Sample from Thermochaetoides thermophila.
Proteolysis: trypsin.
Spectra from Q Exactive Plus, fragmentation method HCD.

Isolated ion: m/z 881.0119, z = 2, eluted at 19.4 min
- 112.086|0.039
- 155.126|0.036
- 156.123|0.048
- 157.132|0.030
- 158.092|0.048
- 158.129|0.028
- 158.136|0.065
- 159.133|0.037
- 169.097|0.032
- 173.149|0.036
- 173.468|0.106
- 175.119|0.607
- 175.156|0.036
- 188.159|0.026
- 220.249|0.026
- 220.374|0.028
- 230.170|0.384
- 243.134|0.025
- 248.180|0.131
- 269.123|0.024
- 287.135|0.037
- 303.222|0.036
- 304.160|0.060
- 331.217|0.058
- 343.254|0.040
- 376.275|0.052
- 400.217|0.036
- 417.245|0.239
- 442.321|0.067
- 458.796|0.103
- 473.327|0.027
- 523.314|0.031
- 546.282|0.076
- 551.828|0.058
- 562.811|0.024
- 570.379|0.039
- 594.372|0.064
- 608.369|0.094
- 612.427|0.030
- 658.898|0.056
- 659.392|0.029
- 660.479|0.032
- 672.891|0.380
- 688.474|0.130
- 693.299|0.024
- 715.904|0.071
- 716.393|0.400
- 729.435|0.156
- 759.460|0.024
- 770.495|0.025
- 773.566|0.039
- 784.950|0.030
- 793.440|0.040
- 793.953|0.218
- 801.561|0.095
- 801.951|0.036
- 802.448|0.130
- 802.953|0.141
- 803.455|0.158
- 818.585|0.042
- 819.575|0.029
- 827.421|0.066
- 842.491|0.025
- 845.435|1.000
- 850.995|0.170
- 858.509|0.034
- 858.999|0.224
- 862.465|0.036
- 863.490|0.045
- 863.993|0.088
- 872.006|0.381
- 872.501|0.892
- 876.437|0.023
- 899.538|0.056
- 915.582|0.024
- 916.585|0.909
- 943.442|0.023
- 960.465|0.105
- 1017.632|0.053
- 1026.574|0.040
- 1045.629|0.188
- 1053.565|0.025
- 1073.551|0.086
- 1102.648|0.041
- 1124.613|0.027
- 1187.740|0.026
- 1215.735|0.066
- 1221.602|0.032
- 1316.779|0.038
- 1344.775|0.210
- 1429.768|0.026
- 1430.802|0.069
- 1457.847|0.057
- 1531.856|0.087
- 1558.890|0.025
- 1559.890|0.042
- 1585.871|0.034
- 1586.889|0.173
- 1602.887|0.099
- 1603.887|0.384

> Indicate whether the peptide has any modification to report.
Yes. To report: a TMT 6/10/11-plex tag on the N-terminus and a TMT 6/10/11-plex tag on K2.

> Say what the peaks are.
immonium R-NH3 (112.086), y1-NH3 (158.092), y1 (175.119), cleaved tag (230.170), int LE (243.134), y2-NH3 (287.135), a1 (303.222), y2 (304.160), b1 (331.217), y3-NH3 (400.217), y3 (417.245), b5²⁺ (523.314), y4 (546.282), b6²⁺ (551.828), b7²⁺ (608.369), a2 (660.479), b8²⁺ (672.891), b2 (688.474), y10²⁺ (715.904), y6 (716.393), b9²⁺ (729.435), a3 (773.566), b10-H2O²⁺ (784.950), b10²⁺ (793.953), b3 (801.561), y7-H2O (827.421), y7 (845.435), precursor-H2O²⁺ (872.006), precursor-NH3²⁺ (872.501), b4 (916.585), y8-NH3 (943.442), y8 (960.465), a5 (1017.632), b5 (1045.629), y9 (1073.551), b6 (1102.648), a7 (1187.740), b7 (1215.735), a8 (1316.779), b8 (1344.775), y10 (1430.802), b9 (1457.847), b10 (1586.889)

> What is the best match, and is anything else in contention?
1. [TMT6plex]-TK[TMT6plex]LDEGLELER [99%]

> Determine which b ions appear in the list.
b1, b2, b3, b4, b5, b6, b7, b8, b9 and b10.

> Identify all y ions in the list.
y1, y2, y3, y4, y6, y7, y8, y9 and y10.